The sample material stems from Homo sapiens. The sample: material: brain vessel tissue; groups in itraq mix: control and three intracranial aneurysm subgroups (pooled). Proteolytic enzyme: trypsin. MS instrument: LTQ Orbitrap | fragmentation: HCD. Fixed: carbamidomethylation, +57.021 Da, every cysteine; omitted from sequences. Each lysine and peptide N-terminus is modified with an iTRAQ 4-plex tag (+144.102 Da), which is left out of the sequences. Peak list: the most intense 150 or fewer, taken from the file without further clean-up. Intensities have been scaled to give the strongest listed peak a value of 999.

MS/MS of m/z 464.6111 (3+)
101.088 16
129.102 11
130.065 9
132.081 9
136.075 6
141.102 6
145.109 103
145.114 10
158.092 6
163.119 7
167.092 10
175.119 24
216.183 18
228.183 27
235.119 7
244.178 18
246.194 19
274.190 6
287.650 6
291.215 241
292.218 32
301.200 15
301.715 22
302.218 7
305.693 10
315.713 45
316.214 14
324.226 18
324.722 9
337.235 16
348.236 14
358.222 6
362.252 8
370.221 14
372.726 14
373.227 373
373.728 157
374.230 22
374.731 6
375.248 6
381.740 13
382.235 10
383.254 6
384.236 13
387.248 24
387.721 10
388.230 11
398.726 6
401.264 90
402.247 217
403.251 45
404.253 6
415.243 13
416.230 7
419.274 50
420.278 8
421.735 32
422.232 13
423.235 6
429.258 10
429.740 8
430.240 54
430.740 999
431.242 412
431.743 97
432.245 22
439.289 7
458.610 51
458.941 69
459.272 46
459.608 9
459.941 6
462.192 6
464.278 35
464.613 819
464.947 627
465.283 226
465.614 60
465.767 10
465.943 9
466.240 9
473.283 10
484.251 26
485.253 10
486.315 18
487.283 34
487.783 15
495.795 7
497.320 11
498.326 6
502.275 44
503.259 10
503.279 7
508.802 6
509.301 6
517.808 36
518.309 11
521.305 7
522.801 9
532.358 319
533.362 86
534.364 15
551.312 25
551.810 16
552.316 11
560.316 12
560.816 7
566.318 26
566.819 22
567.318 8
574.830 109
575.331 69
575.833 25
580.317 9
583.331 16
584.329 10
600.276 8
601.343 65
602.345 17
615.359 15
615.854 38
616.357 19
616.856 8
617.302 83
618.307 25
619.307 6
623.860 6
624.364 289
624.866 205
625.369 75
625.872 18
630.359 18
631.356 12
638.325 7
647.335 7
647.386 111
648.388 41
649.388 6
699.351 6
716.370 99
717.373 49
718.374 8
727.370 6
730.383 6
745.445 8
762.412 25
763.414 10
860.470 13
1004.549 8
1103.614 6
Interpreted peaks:
tag ion: 145.109
a1: 216.183
b1: 244.178
y1-17: 274.190
y1: 291.215
y1 iso1: 292.218
b3(2+): 315.713
b3(2+) iso1: 316.214
b2: 358.222
b4(2+): 373.227
b4(2+) iso1: 373.728
b4(2+) iso2: 374.230
b4(2+) iso3: 374.731
internal NK: 387.248
internal KD: 388.230
y2-18: 401.264
y2-17: 402.247
y2-17 iso1: 403.251
y2-17 iso2: 404.253
y2: 419.274
y2 iso1: 420.278
b5-18(2+): 421.735
b5(2+): 430.740
b5(2+) iso1: 431.242
b5(2+) iso2: 431.743
b5(2+) iso3: 432.245
precursor-18(3+): 458.610
precursor-17(3+): 458.941
precursor-17(3+) iso1: 459.272
precursor-17(3+) iso2: 459.608
precursor-17(3+) iso3: 459.941
precursor(3+): 464.613
precursor(3+) iso1: 464.947
precursor(3+) iso2: 465.283
precursor(3+) iso3: 465.614
b6(2+): 487.283
b6(2+) iso1: 487.783
internal NKD: 502.275
internal KDD: 503.259
internal NKD iso1: 503.279
y6-18(2+): 508.802
y6-18(2+) iso1: 509.301
y6(2+): 517.808
y6(2+) iso1: 518.309
y3: 532.358
y3 iso1: 533.362
y3 iso2: 534.364
b7(2+): 551.312
b7(2+) iso1: 551.810
b7(2+) iso2: 552.316
y7-17(2+): 566.318
y7-17(2+) iso1: 566.819
y7-17(2+) iso2: 567.318
y7(2+): 574.830
y7(2+) iso1: 575.331
y7(2+) iso2: 575.833
internal NKDD: 617.302
internal NKDD iso1: 618.307
internal NKDD iso2: 619.307
y4-17: 630.359
y4: 647.386
y4 iso1: 648.388
y4 iso2: 649.388
b4: 745.445
y5: 762.412
y5 iso1: 763.414
b5: 860.470
Top candidate: VNKDDIQK, probability 99%
PTMs: only the fixed ones
Formula: C52[13C]9H106N15[15N]3O18
Calculated mass: 1390.8145 Da
Backbone bonds with an ion: 7 of 7
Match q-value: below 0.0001